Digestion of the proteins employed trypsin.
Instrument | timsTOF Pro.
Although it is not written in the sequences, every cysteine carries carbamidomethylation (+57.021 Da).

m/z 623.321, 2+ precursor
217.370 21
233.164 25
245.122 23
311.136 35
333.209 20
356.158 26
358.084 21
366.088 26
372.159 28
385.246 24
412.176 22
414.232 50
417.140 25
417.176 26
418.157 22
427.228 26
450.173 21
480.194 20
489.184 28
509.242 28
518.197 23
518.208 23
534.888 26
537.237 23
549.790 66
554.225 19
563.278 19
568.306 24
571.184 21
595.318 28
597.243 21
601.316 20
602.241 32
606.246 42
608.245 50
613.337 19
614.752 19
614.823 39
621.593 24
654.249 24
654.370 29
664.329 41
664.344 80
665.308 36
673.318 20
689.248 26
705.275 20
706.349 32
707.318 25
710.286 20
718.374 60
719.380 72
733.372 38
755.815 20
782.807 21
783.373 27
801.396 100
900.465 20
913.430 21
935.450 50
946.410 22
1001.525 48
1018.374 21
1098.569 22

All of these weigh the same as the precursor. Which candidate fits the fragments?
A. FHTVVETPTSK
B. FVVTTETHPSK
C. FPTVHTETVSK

Candidate C. Per candidate, the matched b and y ions number 2 for A, 2 for B and 8 for C.

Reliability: 0.99
Fragment annotation:
| m/z | ion |
|---|---|
| 333.209 | y3 |
| 664.344 | y6 |
| 801.396 | y7 |
| 900.465 | y8 |
| 1001.525 | y9 |
| 1098.569 | y10 |
| 549.790 | y10++ |
| 245.122 | b2 |
| 913.430 | b8 |
| 427.228 | b4-H2O |